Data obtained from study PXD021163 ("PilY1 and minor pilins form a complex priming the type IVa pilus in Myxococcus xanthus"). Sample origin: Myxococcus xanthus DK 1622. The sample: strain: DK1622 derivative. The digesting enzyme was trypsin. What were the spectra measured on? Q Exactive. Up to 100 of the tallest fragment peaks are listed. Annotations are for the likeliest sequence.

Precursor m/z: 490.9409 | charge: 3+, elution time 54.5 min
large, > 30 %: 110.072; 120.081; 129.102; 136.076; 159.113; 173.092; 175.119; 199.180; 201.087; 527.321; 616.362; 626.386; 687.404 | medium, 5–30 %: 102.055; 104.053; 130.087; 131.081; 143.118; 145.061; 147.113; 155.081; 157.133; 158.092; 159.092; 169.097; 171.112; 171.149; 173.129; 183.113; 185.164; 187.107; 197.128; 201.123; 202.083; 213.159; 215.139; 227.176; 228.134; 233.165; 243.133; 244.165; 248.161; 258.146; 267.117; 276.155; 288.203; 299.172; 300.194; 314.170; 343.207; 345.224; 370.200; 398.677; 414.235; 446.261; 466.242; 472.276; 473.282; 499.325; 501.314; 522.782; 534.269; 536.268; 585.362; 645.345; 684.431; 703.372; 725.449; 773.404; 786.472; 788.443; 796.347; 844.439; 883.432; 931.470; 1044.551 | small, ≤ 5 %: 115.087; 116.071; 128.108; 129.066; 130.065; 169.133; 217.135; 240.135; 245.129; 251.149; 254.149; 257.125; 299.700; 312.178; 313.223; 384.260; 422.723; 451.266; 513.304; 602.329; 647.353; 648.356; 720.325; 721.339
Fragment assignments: imm(E) (102.055) | imm(H) (110.072) | imm(Y) (136.076) | y1-NH3+ (158.092) | a2+ (173.092) | y1+ (175.119) | b2+ (201.087) | int. AQG (257.125) | y2+ (288.203) | b3+ (314.170) | y7++ (422.723) | y3+ (451.266) | y8++ (466.242) | y9++ (522.782) | y5+ (645.345) | y6+ (773.404) | y7+ (844.439) | y8+ (931.470) | y9+ (1044.551)
Suggested sequence: AELLLSAQGHYLR
Conf.: 0.99
Chemical formula: C66H107N19O19 | Theoretical neutral mass: 1469.7991 Da | Cleavages seen: 10 of 12 | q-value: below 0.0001 | Protein: Conserved domain protein (MXAN_5819, Q1D067) | Protein's organism: Myxococcus xanthus | Order taken from the database: A1-E2, G9-H10